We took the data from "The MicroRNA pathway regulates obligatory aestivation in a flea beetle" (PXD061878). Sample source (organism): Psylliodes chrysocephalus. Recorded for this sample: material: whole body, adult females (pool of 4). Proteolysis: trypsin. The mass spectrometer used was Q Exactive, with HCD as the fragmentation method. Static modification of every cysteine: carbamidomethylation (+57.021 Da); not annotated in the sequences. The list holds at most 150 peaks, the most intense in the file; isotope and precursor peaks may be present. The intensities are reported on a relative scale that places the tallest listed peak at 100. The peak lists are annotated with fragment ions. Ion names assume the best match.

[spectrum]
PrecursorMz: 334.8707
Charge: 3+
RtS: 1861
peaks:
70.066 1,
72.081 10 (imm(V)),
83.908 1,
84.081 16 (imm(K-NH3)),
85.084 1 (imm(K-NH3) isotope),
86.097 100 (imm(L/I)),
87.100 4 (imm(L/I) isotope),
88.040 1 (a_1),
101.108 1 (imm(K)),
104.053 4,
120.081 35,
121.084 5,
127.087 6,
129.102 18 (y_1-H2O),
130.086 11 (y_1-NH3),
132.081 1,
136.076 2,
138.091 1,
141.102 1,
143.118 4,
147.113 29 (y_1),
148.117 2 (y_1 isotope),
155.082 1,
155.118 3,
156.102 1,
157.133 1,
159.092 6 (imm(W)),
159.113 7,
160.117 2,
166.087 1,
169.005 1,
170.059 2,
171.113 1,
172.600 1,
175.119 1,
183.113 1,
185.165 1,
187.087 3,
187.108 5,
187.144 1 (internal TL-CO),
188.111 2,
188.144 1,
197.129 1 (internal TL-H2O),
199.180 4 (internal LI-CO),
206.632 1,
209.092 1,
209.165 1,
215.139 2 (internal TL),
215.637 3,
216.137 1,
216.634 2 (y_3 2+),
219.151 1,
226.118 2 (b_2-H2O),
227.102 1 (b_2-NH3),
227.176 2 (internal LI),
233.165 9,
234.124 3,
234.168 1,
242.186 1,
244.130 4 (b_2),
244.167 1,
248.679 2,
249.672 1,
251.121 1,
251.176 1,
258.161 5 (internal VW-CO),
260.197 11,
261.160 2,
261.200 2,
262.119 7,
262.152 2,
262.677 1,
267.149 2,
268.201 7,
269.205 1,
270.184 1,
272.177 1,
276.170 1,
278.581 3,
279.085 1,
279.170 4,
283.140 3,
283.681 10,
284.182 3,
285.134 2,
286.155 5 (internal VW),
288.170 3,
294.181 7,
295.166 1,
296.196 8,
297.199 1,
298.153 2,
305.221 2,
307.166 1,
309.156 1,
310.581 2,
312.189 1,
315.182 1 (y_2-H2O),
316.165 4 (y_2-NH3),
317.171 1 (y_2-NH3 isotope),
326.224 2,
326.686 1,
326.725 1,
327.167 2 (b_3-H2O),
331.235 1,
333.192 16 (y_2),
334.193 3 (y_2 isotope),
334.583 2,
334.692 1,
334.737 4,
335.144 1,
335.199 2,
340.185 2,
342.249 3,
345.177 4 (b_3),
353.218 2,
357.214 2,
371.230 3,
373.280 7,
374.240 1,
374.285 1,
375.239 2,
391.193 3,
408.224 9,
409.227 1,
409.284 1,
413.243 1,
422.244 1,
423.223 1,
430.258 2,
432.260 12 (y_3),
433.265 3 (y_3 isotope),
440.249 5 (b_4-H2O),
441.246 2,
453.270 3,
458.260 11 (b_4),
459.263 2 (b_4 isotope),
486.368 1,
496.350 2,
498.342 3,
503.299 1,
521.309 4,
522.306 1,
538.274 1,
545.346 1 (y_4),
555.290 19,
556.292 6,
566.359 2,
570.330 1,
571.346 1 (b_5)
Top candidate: DKTLIVWK
Estimated confidence: near certain, 99%
Molecular formula: C48H79N11O12
Mass error: -0.7 ppm
Intensity explained: 48%
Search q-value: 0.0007
Residues the ladder does not order: D1-K2